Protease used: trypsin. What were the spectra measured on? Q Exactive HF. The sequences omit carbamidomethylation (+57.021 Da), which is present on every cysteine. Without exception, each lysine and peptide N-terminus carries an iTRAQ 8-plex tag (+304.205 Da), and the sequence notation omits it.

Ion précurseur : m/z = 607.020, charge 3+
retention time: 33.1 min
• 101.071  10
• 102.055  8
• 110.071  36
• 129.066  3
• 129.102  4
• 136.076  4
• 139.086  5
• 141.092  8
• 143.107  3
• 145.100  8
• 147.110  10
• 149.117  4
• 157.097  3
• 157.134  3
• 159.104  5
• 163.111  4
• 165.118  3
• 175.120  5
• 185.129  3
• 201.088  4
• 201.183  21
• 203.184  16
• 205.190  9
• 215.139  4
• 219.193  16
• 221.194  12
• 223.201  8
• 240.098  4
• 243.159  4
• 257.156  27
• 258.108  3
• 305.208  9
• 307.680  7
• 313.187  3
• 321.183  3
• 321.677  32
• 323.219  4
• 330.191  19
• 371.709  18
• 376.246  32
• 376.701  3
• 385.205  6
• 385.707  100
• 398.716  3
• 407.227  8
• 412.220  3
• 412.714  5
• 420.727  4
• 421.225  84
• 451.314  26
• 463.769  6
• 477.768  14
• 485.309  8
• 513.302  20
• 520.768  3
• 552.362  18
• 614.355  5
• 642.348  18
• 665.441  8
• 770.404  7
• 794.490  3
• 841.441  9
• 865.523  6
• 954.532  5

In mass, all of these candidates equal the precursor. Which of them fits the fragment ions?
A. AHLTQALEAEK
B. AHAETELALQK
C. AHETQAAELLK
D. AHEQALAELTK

D (AHEQALAELTK). Matched b and y ions by option: 5 for A, 4 for B, 6 for C and 16 for D.

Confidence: near certain, 99%
Fragment assignments: imm(Q) (101.071); imm(E) (102.055); imm(H) (110.071); internal AL-CO (157.134); internal AL (185.129); internal AE (201.088); internal LT (215.139); internal EQ-H2O (240.098); b2^2 (257.156); internal EQ (258.108); whole tag (305.208); internal QAL (313.187); b3^2 (321.677); b1 (376.246); b4-H2O^2 (376.701); internal ALAE (385.205); b4^2 (385.707); b5-H2O^2 (412.220); b5-NH3^2 (412.714); b5^2 (421.225); y1 (451.314); b6^2 (477.768); a2 (485.309); b2 (513.302); y2 (552.362); a3 (614.355); b3 (642.348); y3 (665.441); b4 (770.404); y4 (794.490); b5 (841.441); y5 (865.523); b6 (954.532)